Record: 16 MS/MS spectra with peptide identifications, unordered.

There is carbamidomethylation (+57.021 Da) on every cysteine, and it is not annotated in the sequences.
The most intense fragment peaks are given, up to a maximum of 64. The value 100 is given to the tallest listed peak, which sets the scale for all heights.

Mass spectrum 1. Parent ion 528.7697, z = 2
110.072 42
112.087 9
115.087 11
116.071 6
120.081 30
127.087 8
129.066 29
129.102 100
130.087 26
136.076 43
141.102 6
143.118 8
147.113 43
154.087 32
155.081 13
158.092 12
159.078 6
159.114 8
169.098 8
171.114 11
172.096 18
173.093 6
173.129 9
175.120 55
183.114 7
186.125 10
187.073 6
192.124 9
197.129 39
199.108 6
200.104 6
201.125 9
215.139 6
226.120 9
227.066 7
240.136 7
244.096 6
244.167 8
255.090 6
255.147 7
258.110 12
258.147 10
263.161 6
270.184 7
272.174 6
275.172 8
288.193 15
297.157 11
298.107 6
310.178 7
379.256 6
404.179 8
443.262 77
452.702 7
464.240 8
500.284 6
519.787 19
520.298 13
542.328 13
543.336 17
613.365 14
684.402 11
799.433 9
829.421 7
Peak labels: 147.113 (y1 +K), 275.172 (y2 +Q), 443.262 (y4 +PA), 542.328 (y5 +V), 613.365 (y6 +A), 684.402 (y7 +A), 799.433 (y8 +D), 129.066 (b2 +GA), 258.110 (b3 +E), 129.102 (y1-H2O), 130.087 (y1-NH3), 258.147 (y2-NH3), 297.157 (internal PAQ)
Best match: GAEDAAVPAQK
Estimated probability: 99%
Mods: none
Bonds covered: 8 of 10
Order not fixed by the main ion series: G1-A2, P8-A9

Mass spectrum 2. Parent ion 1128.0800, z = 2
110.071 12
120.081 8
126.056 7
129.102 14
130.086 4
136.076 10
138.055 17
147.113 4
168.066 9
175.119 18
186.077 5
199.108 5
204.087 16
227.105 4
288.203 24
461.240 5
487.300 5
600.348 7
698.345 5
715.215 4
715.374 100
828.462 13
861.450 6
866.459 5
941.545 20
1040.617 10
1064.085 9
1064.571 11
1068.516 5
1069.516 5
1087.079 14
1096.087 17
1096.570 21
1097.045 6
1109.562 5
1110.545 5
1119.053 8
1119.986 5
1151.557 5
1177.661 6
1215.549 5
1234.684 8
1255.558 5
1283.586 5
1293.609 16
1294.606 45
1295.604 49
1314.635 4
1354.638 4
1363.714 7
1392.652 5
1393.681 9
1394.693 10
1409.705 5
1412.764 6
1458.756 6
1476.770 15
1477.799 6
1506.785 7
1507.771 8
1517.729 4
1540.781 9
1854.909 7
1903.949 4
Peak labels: 175.119 (y1 +R), 288.203 (y2 +L), 715.374 (y6), 828.462 (y7 +I), 941.545 (y8 +L), 1040.617 (y9 +V), 1177.661 (y10 +H), 1234.684 (y11 +G), 1215.549 (b12), 1314.635 (b13 +V), 1540.781 (b15 +LI), 698.345 (y6-NH3), 1363.714 (y12-H2O), 1151.557 (b12-CH4SO), 1409.705 (b14-H2O), 1903.949 (b19-CH4SO), 1096.087 (prec-CH4SO 2+), 1119.053 (prec-H2O 2+), 110.071 (imm H)
Best match: ELGGLGM[Oxidation]LSM[Oxidation]GHVLIPQSDLR
Estimated probability: 90%
Mods: oxidation on M7 and oxidation on M10
Bonds covered: 8 of 20
Order not fixed by the main ion series: E1-M10, P16-D19

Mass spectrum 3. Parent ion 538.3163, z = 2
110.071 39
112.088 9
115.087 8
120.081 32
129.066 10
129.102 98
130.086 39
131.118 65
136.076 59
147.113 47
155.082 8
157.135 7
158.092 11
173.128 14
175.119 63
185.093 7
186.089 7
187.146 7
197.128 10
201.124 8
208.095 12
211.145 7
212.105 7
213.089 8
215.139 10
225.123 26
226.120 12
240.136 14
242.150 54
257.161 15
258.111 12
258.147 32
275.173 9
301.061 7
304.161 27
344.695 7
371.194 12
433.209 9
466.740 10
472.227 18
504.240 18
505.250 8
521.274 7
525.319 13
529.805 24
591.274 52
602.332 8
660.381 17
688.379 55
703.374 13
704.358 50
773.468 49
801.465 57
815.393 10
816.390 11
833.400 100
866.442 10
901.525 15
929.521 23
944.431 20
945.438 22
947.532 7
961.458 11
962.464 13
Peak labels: 147.113 (y1 +K), 275.173 (y2 +Q), 525.319 (b5), 688.379 (b6 +Y), 344.695 (b6 2+), 801.465 (b7 +L), 929.521 (b8 +Q), 129.102 (y1-H2O), 130.086 (y1-NH3), 257.161 (y2-H2O), 258.147 (y2-NH3), 901.525 (y8-H2O), 660.381 (a6), 773.468 (a7), 529.805 (prec-NH3 2+), 112.088 (imm R-NH3), 136.076 (imm Y)
Best match: RPGLTYLQK
Estimated probability: 99%
Mods: none
Bonds covered: 4 of 8
Order not fixed by the main ion series: R1-T5

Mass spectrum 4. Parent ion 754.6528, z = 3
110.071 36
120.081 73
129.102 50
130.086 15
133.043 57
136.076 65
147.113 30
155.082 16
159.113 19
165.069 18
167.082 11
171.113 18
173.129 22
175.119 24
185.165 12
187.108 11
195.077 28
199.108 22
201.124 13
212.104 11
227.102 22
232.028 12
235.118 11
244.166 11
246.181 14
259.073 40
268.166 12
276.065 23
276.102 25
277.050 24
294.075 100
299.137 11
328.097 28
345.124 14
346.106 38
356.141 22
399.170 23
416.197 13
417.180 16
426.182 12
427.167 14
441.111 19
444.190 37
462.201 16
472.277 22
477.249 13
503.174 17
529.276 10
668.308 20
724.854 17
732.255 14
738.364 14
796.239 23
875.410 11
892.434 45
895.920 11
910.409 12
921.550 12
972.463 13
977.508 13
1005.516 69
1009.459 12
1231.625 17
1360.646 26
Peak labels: 294.075 (y2 +CD), 441.111 (y3 +M[Oxidation]), 276.102 (b2 +QM[Oxidation]), 462.201 (b4 +SV), 276.065 (y2-H2O), 732.255 (y6-CH4SO), 212.104 (b2-CH4SO), 259.073 (b2-NH3), 299.137 (b3-CH4SO), 345.124 (b3-H2O), 346.106 (b3-NH3), 444.190 (b4-H2O), 972.463 (b9-H2O), 668.308 (b12-H2O 2+), 724.854 (b13-H2O 2+), 268.166 (internal PGI), 477.249 (internal PHEI), 529.276 (internal PGIFN), 110.071 (imm H), 120.081 (imm F), 133.043 (imm C(cam))
Best match: QM[Oxidation]SVPGIFNPHEIPEEM[Oxidation]CD
Estimated probability: 90%
Mods: oxidation on M2 and oxidation on M17
Bonds covered: 4 of 18
Order not fixed by the main ion series: Q1-M2, S3-V4, P5-E16, C18-D19

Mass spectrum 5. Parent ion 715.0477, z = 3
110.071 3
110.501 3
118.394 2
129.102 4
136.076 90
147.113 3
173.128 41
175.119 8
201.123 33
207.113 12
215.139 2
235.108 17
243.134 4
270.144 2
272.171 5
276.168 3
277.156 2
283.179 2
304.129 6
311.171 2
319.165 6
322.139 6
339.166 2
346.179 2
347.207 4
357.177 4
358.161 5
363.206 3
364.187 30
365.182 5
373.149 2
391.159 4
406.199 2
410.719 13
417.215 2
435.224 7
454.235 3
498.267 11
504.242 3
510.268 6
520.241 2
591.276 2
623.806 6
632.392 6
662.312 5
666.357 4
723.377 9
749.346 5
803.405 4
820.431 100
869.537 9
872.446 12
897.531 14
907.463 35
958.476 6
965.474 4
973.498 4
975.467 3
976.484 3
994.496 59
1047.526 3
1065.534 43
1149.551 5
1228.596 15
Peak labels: 175.119 (y1 +R), 272.171 (y2 +P), 498.267 (y4 +PE), 965.474 (y9), 1149.551 (y11 +PS), 623.806 (y12 2+ +P), 632.392 (b6), 897.531 (b9 +PPA), 1228.596 (y12-H2O), 869.537 (a9)
Best match: RPPPLAPPAPPSPASPDPEPR
Estimated probability: 90%
Mods: none
Bonds covered: 7 of 20
Order not fixed by the main ion series: R1-A6, P7-A9, P11-S12, P13-D17, P18-E19

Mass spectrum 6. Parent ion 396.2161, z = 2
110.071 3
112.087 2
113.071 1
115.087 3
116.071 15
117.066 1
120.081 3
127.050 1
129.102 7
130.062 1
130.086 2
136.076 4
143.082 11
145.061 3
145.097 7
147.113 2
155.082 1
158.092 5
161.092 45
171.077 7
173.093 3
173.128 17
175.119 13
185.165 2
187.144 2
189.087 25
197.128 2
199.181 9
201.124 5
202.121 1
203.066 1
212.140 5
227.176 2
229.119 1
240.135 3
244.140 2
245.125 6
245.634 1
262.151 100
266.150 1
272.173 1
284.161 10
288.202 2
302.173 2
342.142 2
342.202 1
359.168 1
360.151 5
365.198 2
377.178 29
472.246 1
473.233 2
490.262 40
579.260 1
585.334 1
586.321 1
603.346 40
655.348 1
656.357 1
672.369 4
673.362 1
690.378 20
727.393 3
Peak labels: 175.119 (y1 +R), 262.151 (y2 +S), 377.178 (y3 +D), 490.262 (y4 +I), 245.634 (y4 2+), 603.346 (y5 +L), 690.378 (y6 +S), 189.087 (b2 +TS), 302.173 (b3 +L), 158.092 (y1-NH3), 244.140 (y2-H2O), 245.125 (y2-NH3), 359.168 (y3-H2O), 360.151 (y3-NH3), 473.233 (y4-NH3), 585.334 (y5-H2O), 586.321 (y5-NH3), 672.369 (y6-H2O), 171.077 (b2-H2O), 284.161 (b3-H2O), 161.092 (a2), 173.128 (internal SL-CO), 199.181 (internal LI-CO), 201.124 (internal SL), 203.066 (internal DS), 227.176 (internal LI), 229.119 (internal ID), 342.202 (internal LID), 112.087 (imm R-NH3)
Best match: TSLIDSR
Estimated probability: 99%
Mods: none
Bonds covered: 6 of 6
Order not fixed by the main ion series: none

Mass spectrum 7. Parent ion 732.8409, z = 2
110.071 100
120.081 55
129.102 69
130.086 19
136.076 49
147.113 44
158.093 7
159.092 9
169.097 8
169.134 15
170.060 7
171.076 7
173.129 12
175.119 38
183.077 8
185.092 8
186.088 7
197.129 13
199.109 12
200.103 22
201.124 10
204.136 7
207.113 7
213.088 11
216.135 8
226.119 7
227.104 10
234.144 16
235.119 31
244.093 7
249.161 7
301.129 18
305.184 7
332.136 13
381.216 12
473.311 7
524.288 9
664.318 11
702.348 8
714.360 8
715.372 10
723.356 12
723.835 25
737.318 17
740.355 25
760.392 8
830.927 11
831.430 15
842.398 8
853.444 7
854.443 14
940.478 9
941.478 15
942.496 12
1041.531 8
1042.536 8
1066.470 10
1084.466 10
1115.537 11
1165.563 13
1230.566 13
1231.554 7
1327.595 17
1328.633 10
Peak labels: 147.113 (y1 +K), 234.144 (y2 +S), 381.216 (y3 +F), 842.398 (y7), 941.478 (y8 +V), 1115.537 (y10 +SS), 1230.566 (y11 +D), 1327.595 (y12 +P), 664.318 (y12 2+), 235.119 (b2 +HP), 737.318 (b7), 1084.466 (b10 +FAE), 1231.554 (b11 +F), 129.102 (y1-H2O), 130.086 (y1-NH3), 216.135 (y2-H2O), 332.136 (b3-H2O), 1066.470 (b10-H2O), 723.835 (prec-H2O 2+), 185.092 (internal PD-CO), 213.088 (internal PD), 110.071 (imm H), 120.081 (imm F)
Best match: HPDSSVNFAEFSK
Estimated probability: 98%
Mods: none
Bonds covered: 9 of 12
Order not fixed by the main ion series: F8-E10

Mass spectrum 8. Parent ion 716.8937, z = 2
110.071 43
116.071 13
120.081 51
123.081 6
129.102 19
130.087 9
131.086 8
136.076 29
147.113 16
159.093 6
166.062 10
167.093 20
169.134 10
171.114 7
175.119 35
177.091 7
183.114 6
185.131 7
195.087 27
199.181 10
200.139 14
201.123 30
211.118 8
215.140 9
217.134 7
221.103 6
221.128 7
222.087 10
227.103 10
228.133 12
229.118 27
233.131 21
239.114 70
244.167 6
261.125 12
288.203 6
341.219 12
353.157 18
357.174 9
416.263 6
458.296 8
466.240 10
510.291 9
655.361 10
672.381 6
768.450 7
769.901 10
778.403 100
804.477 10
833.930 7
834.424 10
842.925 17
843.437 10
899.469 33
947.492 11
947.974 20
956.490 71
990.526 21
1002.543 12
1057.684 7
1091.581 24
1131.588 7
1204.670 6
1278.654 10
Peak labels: 175.119 (y1 +R), 288.203 (y2 +L), 416.263 (y3 +Q), 804.477 (y6 +QFI), 990.526 (y8 +GE), 1091.581 (y9 +T), 1204.670 (y10 +L), 229.118 (b2 +DL), 201.123 (a2), 120.081 (imm F)
Best match: DLLTGEQFIQLR
Estimated probability: 99%
Mods: none
Bonds covered: 7 of 11
Order not fixed by the main ion series: D1-L2, G5-E6, Q7-I9

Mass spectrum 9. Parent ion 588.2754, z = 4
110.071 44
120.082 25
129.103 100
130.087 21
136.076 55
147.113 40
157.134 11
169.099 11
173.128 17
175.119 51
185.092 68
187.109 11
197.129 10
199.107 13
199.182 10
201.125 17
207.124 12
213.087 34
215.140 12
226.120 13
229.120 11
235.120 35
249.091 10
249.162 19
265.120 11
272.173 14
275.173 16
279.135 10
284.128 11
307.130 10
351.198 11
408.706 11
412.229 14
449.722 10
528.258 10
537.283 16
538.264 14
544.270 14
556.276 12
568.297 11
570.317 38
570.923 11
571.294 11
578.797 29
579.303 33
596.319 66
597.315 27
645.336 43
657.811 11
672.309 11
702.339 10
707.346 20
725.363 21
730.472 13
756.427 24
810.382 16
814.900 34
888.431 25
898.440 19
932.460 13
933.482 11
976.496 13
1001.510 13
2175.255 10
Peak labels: 147.113 (y1 +K), 275.173 (y3 +GA), 412.229 (y4 +H), 596.319 (y6 +PS), 725.363 (y7 +E), 888.431 (y8 +Y), 1001.510 (y9 +L), 814.900 (y15 2+), 213.087 (b2 +DP), 284.128 (b3 +A), 129.103 (y1-H2O), 130.087 (y1-NH3), 201.125 (y2-NH3), 579.303 (y6-NH3), 707.346 (y7-H2O), 185.092 (a2), 226.120 (internal PAG), 110.071 (imm H), 136.076 (imm Y)
Best match: DPAGM[Oxidation]PHPETGKDLYEPSHGAK
Estimated probability: 90%
Mods: oxidation on M5
Bonds covered: 10 of 21
Order not fixed by the main ion series: D1-P2, G4-H7, P8-D13, P17-S18, G20-A21

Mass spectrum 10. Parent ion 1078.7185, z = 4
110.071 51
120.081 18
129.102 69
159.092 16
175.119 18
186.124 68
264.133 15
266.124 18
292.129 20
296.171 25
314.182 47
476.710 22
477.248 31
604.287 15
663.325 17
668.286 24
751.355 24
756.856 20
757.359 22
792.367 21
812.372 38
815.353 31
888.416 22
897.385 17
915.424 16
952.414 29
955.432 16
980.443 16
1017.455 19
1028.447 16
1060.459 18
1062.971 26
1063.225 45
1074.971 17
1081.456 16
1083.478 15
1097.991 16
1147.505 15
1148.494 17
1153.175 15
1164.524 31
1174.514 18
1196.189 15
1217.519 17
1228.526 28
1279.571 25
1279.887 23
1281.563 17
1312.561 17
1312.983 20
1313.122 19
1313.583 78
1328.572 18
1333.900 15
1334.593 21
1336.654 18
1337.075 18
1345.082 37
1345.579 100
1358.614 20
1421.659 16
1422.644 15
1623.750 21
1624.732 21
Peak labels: 175.119 (y1 +R), 668.286 (y5), 815.353 (y6 +F), 952.414 (y7 +H), 476.710 (y7 2+), 1081.456 (y8 +E), 1228.526 (y9 +F), 915.424 (y16 2+), 1345.082 (y23 2+), 186.124 (b2 +GK), 314.182 (b3 +Q), 477.248 (b4 +Y), 663.325 (b5 +W), 792.367 (b6 +E), 955.432 (b7 +Y), 1358.614 (b10 +QFQ), 812.372 (b12 2+ +HQ), 604.287 (y5-CH4SO), 751.355 (y6-CH4SO), 888.416 (y7-CH4SO), 1017.455 (y8-CH4SO), 1164.524 (y9-CH4SO), 1421.659 (y12-CH4SO), 296.171 (b3-H2O), 110.071 (imm H), 120.081 (imm F), 159.092 (imm W), 1345.579 (y23 2+ isotope)
Best match: GKQYWEYQFQHQPSQEECEGSSLSAVFEHFAM[Oxidation]M[Oxidation]QR
Estimated probability: 90%
Mods: oxidation on M32 and oxidation on M33
Bonds covered: 15 of 34
Order not fixed by the main ion series: G1-K2, Q8-Q10, H11-Q12, P13-E19, G20-V26, A31-Q34

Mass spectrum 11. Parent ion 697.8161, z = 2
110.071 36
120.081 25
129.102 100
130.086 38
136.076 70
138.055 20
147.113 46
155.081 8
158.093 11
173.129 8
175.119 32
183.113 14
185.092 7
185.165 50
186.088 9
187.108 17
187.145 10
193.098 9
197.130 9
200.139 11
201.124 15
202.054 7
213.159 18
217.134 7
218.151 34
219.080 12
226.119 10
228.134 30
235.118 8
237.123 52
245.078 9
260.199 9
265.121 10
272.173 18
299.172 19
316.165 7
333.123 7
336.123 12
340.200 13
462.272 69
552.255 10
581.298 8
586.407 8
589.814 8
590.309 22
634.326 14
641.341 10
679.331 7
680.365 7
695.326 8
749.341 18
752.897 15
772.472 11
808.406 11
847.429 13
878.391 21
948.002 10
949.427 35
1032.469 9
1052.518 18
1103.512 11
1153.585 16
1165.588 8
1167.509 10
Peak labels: 147.113 (y1 +K), 218.151 (y2 +A), 462.272 (y4 +PF), 634.326 (y6 +GD), 749.341 (y7 +D), 878.391 (y8 +E), 949.427 (y9 +A), 1167.509 (y11 +AM[Oxidation]), 228.134 (b2 +IN), 299.172 (b3 +A), 129.102 (y1-H2O), 130.086 (y1-NH3), 201.124 (y2-NH3), 1032.469 (y10-CH4SO), 200.139 (a2), 316.165 (internal PFA), 333.123 (internal NAM[Oxidation]), 120.081 (imm F)
Best match: INAM[Oxidation]AEDGDPFAK
Estimated probability: 99%
Mods: oxidation on M4
Bonds covered: 9 of 12
Order not fixed by the main ion series: I1-N2, G8-D9, P10-F11

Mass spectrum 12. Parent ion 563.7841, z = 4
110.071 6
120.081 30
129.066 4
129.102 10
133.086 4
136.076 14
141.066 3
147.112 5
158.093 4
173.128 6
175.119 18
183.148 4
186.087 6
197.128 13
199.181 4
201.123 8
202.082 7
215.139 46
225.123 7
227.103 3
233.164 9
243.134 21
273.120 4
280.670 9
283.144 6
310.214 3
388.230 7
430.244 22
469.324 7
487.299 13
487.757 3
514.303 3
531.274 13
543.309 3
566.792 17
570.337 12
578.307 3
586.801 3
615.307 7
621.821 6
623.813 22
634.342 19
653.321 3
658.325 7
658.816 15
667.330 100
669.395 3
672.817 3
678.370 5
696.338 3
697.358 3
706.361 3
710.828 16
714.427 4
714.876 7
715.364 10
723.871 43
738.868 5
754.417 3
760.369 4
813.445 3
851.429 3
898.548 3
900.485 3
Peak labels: 175.119 (y1 +R), 388.230 (y3 +NV), 487.299 (y4 +V), 634.342 (y5 +M[Oxidation]), 851.429 (b6), 653.321 (b10 2+), 710.828 (b11 2+ +D), 760.369 (b12 2+ +V), 158.093 (y1-NH3), 570.337 (y5-CH4SO), 283.144 (a2), 110.071 (imm H), 120.081 (imm F), 136.076 (imm Y)
Best match: FYQHKFPEVEDVVM[Oxidation]VNVR
Estimated probability: 90%
Mods: oxidation on M14
Bonds covered: 8 of 17
Order not fixed by the main ion series: F1-F6, P7-E10, N16-V17

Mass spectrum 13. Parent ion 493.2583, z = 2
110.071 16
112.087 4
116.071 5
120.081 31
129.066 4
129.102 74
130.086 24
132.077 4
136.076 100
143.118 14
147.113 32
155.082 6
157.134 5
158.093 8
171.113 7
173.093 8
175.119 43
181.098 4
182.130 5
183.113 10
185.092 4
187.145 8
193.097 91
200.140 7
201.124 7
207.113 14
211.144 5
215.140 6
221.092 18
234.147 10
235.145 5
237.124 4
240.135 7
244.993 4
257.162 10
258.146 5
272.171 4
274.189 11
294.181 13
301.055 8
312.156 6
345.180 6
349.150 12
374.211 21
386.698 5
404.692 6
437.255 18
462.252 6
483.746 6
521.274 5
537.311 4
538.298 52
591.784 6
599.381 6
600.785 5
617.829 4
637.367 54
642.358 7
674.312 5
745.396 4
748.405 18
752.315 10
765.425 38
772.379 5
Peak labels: 175.119 (y1 +R), 274.189 (y2 +V), 437.255 (y3 +Y), 538.298 (y4 +T), 637.367 (y5 +V), 765.425 (y6 +Q), 221.092 (b2 +GY), 349.150 (b3 +Q), 158.093 (y1-NH3), 257.162 (y2-NH3), 521.274 (y4-NH3), 748.405 (y6-NH3), 374.211 (y6-H2O 2+), 193.097 (a2), 183.113 (internal VT-H2O), 201.124 (internal VT), 112.087 (imm R-NH3), 136.076 (imm Y)
Best match: GYQVTYVR
Estimated probability: 99%
Mods: none
Bonds covered: 6 of 7
Order not fixed by the main ion series: G1-Y2

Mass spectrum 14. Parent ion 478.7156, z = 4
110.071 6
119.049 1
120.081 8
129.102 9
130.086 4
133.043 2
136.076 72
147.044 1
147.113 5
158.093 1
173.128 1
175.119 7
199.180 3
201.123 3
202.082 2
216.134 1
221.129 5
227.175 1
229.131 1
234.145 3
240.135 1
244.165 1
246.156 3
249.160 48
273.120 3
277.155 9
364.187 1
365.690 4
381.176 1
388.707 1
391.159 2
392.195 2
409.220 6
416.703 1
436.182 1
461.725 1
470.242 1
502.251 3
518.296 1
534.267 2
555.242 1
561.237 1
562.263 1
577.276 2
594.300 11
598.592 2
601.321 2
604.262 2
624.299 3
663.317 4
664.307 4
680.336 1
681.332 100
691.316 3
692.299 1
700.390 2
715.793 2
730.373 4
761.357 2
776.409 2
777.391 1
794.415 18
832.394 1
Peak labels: 147.113 (y1 +K), 234.145 (y2 +S), 624.299 (y5 +NEF), 761.357 (y6 +H), 832.394 (y7 +A), 416.703 (y7 2+), 561.237 (y9 2+ +CE), 555.242 (y13 3+), 604.262 (y14 3+ +F), 534.267 (b4), 129.102 (y1-H2O), 130.086 (y1-NH3), 216.134 (y2-H2O), 364.187 (y3-NH3), 221.129 (a2), 110.071 (imm H), 120.081 (imm F), 133.043 (imm C(cam))
Best match: TFREEQCEAHNEFSK
Estimated probability: 90%
Mods: only the fixed ones
Bonds covered: 9 of 14
Order not fixed by the main ion series: R3-E4, E5-Q6, C7-E8, N11-F13

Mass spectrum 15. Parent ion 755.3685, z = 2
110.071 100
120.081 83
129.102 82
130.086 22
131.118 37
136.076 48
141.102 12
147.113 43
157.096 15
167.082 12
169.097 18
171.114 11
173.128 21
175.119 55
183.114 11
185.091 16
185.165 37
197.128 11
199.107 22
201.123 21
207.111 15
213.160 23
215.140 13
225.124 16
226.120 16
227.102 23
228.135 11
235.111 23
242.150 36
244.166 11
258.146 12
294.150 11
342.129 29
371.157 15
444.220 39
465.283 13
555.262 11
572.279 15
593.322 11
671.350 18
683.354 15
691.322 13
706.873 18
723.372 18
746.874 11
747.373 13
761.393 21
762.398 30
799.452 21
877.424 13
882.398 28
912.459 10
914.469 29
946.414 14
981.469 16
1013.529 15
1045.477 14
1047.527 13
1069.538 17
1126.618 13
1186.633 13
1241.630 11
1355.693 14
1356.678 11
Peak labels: 147.113 (y1 +K), 294.150 (y2 +M[Oxidation]), 946.414 (y8), 1045.477 (y9 +V), 215.140 (b2 +LT), 465.283 (b4 +LH), 1069.538 (b10), 129.102 (y1-H2O), 130.086 (y1-NH3), 981.469 (y9-CH4SO), 197.128 (b2-H2O), 746.874 (prec-NH3 2+), 110.071 (imm H), 120.081 (imm F), 747.373 (prec-NH3 2+ isotope)
Best match: LTLHVGDGFEFM[Oxidation]K
Estimated probability: 90%
Mods: oxidation on M12
Bonds covered: 6 of 12
Order not fixed by the main ion series: L1-T2, L3-H4, G6-E10

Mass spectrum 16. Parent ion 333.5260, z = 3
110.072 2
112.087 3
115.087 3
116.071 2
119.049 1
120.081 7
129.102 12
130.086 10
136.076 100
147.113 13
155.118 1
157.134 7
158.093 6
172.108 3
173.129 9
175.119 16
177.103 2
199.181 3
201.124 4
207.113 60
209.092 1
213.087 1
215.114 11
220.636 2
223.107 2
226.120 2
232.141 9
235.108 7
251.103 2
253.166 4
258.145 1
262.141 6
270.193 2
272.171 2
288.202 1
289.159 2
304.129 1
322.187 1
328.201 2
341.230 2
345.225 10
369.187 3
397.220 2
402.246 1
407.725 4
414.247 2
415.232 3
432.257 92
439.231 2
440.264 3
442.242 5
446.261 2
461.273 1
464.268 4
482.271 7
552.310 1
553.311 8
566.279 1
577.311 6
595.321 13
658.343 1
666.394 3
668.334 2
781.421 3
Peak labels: 147.113 (y1 +K), 262.141 (y2 +D), 446.261 (y4 +LA), 658.343 (y6 +PD), 407.725 (y7 2+ +R), 464.268 (y8 2+ +L), 341.230 (b3 +ALR), 553.311 (b5 +PD), 666.394 (b6 +L), 129.102 (y1-H2O), 130.086 (y1-NH3), 157.134 (a2), 112.087 (imm R-NH3)
Best match: ALRPDLADK
Estimated probability: 90%
Mods: none
Bonds covered: 7 of 8
Order not fixed by the main ion series: P4-D5

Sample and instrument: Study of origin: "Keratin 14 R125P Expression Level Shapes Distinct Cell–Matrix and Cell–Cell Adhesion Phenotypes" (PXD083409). Sample species: Homo sapiens. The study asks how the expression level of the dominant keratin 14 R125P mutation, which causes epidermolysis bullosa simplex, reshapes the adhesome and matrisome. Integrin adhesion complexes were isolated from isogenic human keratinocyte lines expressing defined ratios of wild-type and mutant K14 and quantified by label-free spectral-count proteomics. Cells grown 72 h, crosslinked with DTBP, lysed in RIPA, cell bodies washed off, adhesion complexes scraped, acetone-precipitated, in-gel trypsin digested; nanoLC-MS/MS (UltiMate 3000, Q Exactive HF, 60 min gradient), Mascot/Scaffold spectral counting. The sample: material: integrin adhesion complexes from keratinocytes; time: 72 h culture; extract: DTBP-crosslinked integrin adhesion complex isolation, in-gel trypsin digestion. Digestion: trypsin. Spectrometer: Q Exactive HF.